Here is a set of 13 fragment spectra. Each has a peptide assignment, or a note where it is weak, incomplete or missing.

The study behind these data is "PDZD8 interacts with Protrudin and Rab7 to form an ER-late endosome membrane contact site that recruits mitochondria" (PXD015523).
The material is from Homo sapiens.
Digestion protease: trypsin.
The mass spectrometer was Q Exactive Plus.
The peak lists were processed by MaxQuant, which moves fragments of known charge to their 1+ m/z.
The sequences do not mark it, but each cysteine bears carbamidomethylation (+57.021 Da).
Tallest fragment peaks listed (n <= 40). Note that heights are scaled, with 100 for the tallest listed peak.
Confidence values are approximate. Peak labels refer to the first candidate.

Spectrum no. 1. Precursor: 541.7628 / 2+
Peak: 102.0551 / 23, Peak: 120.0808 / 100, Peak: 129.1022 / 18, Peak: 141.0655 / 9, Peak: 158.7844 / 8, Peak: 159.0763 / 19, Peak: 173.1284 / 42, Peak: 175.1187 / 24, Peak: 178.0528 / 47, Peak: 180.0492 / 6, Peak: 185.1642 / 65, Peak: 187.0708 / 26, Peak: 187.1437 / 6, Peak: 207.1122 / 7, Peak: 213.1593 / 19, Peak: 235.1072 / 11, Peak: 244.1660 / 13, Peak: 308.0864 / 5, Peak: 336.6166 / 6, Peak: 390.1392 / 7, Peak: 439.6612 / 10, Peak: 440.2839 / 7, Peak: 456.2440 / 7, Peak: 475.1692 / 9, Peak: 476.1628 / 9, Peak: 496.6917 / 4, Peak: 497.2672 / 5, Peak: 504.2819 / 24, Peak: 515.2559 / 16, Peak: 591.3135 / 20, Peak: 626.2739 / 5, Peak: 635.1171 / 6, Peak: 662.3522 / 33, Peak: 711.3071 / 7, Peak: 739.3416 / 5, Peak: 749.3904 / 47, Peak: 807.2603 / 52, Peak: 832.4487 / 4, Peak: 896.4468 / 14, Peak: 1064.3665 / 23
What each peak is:
- 504.2819: y4
- 591.3135: y5 +S
- 662.3522: y6 +A
- 749.3904: y7 +S
- 896.4468: y8 +F
- 187.0708: b2 +GE
- 129.1022: y1-18
- 440.2839: y4-64
- 832.4487: y8-64
- 159.0763: a2
- 102.0551: Imm-E
- 120.0808: Imm-F
Peptide: GEFSASPM(ox)LK
Reliability: almost certain, 99%
PTMs: oxidation on M8

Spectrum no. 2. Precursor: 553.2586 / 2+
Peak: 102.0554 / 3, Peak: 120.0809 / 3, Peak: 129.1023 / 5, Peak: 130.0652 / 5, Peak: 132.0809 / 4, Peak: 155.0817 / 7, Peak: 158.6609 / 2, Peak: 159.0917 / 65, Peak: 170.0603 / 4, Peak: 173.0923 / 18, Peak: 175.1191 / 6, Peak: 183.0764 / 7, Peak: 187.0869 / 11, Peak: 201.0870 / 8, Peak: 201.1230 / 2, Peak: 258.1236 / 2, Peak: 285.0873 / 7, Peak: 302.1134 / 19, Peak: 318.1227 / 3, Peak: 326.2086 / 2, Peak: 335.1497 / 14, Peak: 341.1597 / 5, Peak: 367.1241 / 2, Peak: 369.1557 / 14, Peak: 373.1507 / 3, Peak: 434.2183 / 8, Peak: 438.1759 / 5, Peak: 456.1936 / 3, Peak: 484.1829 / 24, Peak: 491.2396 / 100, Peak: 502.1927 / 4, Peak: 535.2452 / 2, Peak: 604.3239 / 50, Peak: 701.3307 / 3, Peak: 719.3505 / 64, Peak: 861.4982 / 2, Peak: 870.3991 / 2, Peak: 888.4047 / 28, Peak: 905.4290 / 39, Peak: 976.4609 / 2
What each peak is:
- 175.1191: y1 +R
- 335.1497: y2 +C
- 434.2183: y3 +V
- 491.2396: y4 +G
- 604.3239: y5 +L
- 719.3505: y6 +D
- 905.4290: y7 +W
- 976.4609: y8 +A
- 201.0870: b2 +EA
- 502.1927: b4 +WD
- 318.1227: y2-17
- 888.4047: y7-17
- 183.0764: b2-18
- 369.1557: b3-18
- 484.1829: b4-18
- 102.0554: a1
- 173.0923: a2
- 258.1236: int AW
- 302.1134: int WD
- 373.1507: int AWD
- 159.0917: Imm-W
Peptide: EAWDLGVCR
Reliability: almost certain, 99%
PTMs: only the fixed ones

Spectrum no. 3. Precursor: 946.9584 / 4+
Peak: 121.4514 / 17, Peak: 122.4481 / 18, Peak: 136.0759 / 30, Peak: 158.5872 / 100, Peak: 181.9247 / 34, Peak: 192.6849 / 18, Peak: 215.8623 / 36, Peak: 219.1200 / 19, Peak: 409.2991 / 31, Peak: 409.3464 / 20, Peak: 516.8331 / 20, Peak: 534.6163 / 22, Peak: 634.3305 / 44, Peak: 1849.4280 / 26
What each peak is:
- 1849.4280: y33^2+
- 634.3305: b5
- 136.0759: Imm-Y
Peptide: SYRARCEEELEGEEALGPHGPAFPWLVGQGLSSR
Reliability: about even, 60%

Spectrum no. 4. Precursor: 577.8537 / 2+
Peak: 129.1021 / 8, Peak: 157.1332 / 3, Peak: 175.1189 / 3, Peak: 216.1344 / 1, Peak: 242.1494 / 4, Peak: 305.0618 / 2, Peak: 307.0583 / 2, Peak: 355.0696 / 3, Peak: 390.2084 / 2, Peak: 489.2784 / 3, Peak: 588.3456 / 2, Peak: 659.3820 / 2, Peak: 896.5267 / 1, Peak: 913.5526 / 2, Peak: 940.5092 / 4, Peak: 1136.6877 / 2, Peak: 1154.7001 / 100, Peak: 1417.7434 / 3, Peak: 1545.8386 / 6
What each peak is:
- 175.1189: y1 +R
- 913.5526: y8
- 242.1494: b2 +LQ
- 896.5267: y8-17
- 1154.7001: precursor
Peptide: LQVALGELRR
Reliability: about even, 60%

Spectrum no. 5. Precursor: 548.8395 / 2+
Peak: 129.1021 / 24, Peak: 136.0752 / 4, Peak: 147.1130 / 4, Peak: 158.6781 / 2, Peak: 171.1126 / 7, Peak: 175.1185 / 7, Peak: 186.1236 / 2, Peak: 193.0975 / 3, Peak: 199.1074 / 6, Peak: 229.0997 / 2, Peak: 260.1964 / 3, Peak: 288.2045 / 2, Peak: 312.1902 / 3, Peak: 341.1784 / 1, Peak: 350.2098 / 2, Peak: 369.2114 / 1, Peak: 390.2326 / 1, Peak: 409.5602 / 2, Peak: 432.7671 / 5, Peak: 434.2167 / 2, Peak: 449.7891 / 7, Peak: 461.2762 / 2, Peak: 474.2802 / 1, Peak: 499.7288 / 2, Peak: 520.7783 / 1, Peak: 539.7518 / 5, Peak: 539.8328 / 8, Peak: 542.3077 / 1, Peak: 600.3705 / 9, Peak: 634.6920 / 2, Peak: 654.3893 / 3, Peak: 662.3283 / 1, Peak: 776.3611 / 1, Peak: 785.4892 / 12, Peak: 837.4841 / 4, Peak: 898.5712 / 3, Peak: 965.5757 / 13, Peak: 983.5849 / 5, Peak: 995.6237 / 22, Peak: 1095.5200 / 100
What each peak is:
- 260.1964: y2 +KL
- 600.3705: y6
- 785.4892: y8 +GK
- 898.5712: y9 +I
- 449.7891: y9^2+
- 995.6237: y10 +P
- 199.1074: b2 +TP
- 312.1902: b3 +I
- 369.2114: b4 +G
- 837.4841: b9
- 965.5757: b10 +K
- 171.1126: a2
- 539.8328: precursor-18^2+
Peptide: TPIGKPATAKL
Reliability: almost certain, 99%
PTMs: none

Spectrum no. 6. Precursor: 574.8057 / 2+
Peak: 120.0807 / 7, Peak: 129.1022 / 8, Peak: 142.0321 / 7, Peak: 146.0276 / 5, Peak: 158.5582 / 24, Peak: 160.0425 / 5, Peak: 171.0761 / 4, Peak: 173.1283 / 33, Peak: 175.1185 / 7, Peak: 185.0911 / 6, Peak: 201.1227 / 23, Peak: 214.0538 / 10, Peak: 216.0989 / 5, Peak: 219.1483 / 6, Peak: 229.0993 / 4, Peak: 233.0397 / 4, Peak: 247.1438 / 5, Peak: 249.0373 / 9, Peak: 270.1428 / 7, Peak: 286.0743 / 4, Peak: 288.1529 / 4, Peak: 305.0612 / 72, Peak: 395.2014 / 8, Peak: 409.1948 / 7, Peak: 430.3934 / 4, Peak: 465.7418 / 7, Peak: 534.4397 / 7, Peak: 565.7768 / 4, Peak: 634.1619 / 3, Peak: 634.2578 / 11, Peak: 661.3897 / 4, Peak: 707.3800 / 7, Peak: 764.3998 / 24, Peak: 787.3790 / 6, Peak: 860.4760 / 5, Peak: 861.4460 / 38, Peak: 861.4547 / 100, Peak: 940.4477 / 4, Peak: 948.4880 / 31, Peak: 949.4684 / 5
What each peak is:
- 175.1185: y1 +R
- 395.2014: y3 +GY
- 707.3800: y7
- 764.3998: y8 +G
- 861.4547: y9 +P
- 948.4880: y10 +S
- 201.1227: b2 +SL
- 288.1529: b3 +S
- 465.7418: y10-18^2+
- 270.1428: b3-18
- 173.1283: a2
- 185.0911: int SP
Peptide: SLSPGGAALGYR
Reliability: almost certain, 99%
PTMs: none

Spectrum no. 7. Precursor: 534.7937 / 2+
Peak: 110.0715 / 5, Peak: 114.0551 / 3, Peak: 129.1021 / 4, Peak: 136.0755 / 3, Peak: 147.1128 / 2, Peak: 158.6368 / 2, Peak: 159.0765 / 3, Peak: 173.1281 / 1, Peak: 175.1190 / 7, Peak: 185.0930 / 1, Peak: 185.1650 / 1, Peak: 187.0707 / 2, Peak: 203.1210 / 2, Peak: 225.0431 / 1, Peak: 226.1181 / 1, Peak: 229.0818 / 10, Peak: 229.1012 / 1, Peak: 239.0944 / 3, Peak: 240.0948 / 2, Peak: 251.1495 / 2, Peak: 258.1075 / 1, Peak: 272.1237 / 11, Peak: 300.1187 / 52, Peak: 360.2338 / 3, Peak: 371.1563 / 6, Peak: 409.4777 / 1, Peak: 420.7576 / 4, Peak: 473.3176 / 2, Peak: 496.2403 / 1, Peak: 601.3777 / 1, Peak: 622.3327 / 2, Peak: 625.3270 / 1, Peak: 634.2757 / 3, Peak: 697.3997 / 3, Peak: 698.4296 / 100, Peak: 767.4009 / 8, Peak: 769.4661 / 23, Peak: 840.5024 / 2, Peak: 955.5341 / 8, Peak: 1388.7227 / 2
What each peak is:
- 175.1190: y1 +R
- 360.2338: y3 +GK
- 473.3176: y4 +L
- 601.3777: y5 +Q
- 698.4296: y6 +P
- 769.4661: y7 +A
- 840.5024: y8 +A
- 420.7576: y8^2+
- 955.5341: y9 +D
- 114.0551: b1 +(ac)-A
- 229.0818: b2 +D
- 300.1187: b3 +A
- 371.1563: b4 +A
- 272.1237: a3
- 159.0765: int DA-28
- 187.0707: int DA
- 226.1181: int PQ
- 258.1075: int DAA
Peptide: (ac)-ADAAPQLGKR
Reliability: almost certain, 99%
PTMs: acetylation on the N-terminus

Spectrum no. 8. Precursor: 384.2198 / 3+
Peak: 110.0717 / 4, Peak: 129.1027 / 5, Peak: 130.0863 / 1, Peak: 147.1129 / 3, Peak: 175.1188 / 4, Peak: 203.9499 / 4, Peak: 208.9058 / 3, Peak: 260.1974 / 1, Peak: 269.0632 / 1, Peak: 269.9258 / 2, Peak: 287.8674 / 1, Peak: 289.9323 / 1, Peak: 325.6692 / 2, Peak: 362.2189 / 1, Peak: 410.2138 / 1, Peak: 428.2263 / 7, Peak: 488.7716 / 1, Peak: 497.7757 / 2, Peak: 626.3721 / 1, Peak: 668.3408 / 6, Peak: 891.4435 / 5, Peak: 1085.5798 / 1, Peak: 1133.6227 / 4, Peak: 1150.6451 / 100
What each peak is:
- 175.1188: y1 +R
- 626.3721: y5
- 362.2189: y6^2+ +P
- 497.7757: y9^2+ +SPS
- 428.2263: b4
- 488.7716: b9^2+
- 410.2138: b4-18
- 1150.6451: precursor
Peptide: RSPSPPPTRR
Reliability: highly likely, 90%
PTMs: none

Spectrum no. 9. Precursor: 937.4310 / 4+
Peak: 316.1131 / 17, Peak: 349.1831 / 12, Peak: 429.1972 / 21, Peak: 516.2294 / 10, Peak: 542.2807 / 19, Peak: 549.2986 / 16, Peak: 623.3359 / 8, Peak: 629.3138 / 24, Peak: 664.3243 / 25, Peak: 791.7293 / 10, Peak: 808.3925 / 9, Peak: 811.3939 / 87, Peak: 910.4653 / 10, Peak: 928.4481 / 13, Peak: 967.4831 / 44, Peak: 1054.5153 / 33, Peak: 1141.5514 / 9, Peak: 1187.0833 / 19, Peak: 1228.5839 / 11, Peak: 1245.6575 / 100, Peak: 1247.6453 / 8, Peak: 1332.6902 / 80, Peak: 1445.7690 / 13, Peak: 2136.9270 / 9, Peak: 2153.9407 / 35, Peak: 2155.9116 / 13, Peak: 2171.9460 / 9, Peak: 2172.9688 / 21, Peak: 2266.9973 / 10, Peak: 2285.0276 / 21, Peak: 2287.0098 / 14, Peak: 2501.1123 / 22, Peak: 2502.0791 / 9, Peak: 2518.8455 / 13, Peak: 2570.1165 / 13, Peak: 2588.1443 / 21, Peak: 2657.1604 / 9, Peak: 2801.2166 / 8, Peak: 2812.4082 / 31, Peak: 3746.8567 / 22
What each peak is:
- 349.1831: y3 +SSR
- 549.2986: y5 +SI
- 664.3243: y6 +D
- 811.3939: y7 +F
- 910.4653: y8 +V
- 967.4831: y9 +G
- 1054.5153: y10 +S
- 1141.5514: y11 +S
- 1228.5839: y12 +S
- 2171.9460: b19-18
- 2285.0276: b20-18
- 2501.1123: b22-18
- 2588.1443: b23-18
Peptide: QNEIAM(ox)FPHEVNHFFSGSTITDSSSGVFDSISSR
Reliability: highly likely, 90%
PTMs: oxidation on M6

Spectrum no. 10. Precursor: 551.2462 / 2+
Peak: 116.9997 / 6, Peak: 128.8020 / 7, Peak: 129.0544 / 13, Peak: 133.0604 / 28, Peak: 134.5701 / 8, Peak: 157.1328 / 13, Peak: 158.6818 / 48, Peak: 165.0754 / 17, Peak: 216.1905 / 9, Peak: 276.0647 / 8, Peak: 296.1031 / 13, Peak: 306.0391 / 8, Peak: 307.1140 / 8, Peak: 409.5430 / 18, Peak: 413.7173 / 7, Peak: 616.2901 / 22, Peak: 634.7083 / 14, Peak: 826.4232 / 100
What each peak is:
- 616.2901: y4
- 826.4232: y6 +PI
- 413.7173: y6^2+
- 276.0647: b2 +DC
Peptide: DCPIFYMR
Reliability: highly likely, 90%
PTMs: only the fixed ones

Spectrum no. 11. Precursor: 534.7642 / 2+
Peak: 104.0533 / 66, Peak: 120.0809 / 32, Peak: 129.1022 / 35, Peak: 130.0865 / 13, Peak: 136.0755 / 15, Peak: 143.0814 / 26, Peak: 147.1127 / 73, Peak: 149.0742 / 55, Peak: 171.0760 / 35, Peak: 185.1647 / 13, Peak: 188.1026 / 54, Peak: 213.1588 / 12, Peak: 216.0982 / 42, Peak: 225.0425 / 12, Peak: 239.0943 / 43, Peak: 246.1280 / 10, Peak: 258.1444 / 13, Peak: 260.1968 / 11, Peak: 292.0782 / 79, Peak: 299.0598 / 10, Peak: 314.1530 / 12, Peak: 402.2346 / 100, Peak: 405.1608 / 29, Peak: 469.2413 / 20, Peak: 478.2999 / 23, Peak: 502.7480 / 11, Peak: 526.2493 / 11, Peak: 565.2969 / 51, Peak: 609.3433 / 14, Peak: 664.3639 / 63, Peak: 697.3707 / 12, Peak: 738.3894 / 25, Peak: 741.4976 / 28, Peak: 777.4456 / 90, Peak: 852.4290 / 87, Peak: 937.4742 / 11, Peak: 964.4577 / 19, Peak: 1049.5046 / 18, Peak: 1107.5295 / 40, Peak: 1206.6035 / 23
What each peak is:
- 147.1127: y1 +K
- 402.2346: y4 +PAS
- 565.2969: y5 +Y
- 664.3639: y6 +V
- 777.4456: y7 +L
- 937.4742: y8 +C
- 469.2413: y8^2+
- 292.0782: b2 +MC
- 405.1608: b3 +L
- 129.1022: y1-18
- 130.0865: y1-17
- 526.2493: precursor-17^2+
- 185.1647: int LV-28
- 213.1588: int LV
- 104.0533: Imm-M
- 136.0755: Imm-Y
Peptide: MCLVYPASK
Reliability: almost certain, 99%
PTMs: only the fixed ones

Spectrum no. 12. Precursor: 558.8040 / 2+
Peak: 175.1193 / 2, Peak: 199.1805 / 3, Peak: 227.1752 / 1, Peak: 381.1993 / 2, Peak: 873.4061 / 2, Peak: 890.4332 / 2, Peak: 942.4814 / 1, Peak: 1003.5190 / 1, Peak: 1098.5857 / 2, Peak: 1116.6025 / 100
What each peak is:
- 175.1193: y1 +R
- 381.1993: y6^2+
- 890.4332: y7 +E
- 1003.5190: y8 +I
- 227.1752: b2 +LI
- 942.4814: b8
- 873.4061: y7-17
- 199.1805: a2
- 1116.6025: precursor
Peptide: LIEEETARR
Reliability: highly likely, 90%
PTMs: none

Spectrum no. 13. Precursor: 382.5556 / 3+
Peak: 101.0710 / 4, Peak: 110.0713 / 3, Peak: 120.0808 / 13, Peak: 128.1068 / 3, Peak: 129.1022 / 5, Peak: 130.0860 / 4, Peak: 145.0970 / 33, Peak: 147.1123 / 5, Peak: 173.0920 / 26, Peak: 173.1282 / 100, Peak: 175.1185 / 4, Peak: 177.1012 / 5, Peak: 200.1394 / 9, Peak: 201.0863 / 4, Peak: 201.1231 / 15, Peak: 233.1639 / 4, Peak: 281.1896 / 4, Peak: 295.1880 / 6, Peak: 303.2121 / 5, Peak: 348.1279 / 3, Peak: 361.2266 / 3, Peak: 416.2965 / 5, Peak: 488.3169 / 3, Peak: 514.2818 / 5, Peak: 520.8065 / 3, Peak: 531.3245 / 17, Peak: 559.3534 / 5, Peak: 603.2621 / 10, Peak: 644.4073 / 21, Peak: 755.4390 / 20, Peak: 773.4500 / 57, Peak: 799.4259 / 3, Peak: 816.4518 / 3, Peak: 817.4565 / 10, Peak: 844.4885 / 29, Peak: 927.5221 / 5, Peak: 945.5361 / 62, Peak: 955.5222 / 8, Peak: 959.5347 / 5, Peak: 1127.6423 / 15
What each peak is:
- 147.1123: y1 +K
- 416.2965: y3 +RL
- 531.3245: y4 +D
- 644.4073: y5 +I
- 773.4500: y6 +E
- 844.4885: y7 +A
- 945.5361: y8 +T
- 201.1231: b2 +SL
- 129.1022: y1-18
- 130.0860: y1-17
- 200.1394: y3-17^2+
- 755.4390: y6-18
- 927.5221: y8-18
- 520.8065: y9-18^2+
- 173.1282: a2
- 145.0970: int TA-28
- 173.0920: int TA
- 201.0863: int AE
Peptide: SLTAEIDRLK
Reliability: almost certain, 99%
PTMs: none